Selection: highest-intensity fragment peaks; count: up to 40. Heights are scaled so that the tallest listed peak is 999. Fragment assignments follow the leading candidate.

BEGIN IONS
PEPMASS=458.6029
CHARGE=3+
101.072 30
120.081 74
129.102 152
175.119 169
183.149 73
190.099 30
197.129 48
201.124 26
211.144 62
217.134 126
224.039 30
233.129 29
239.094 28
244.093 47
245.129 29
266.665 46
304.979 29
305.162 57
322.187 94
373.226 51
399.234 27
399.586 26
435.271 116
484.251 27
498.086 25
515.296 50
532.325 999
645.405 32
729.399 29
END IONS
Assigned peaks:
101.07,immonium Q
120.08,immonium F
175.12,y1
183.15,int. LP-CO
211.14,int. LP
217.13,a2
244.09,int. DQ
245.13,b2
266.67,y4++
305.16,y2-NH3
322.19,y2
373.23,b3
435.27,y3
515.30,y4-NH3
532.33,y4
645.41,y5
729.40,b6
Matches:
1. PFKIDQLPLFR	0.99
Chemical formula: C67H104N16O15 | Theoretical neutral mass: 1372.7867 Da | Error: +0.1 ppm | Share of listed intensity explained: 81% | Cleavages seen: 7 of 10 | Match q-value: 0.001 | From protein: Surfactin synthase subunit 1 (srfAA, P27206)

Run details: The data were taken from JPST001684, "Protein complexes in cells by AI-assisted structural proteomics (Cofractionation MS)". Organism of origin: Bacillus subtilis subsp. subtilis str. 168. Sample details: strain: 168. Proteins were cut into peptides with trypsin. Instrument = Q Exactive.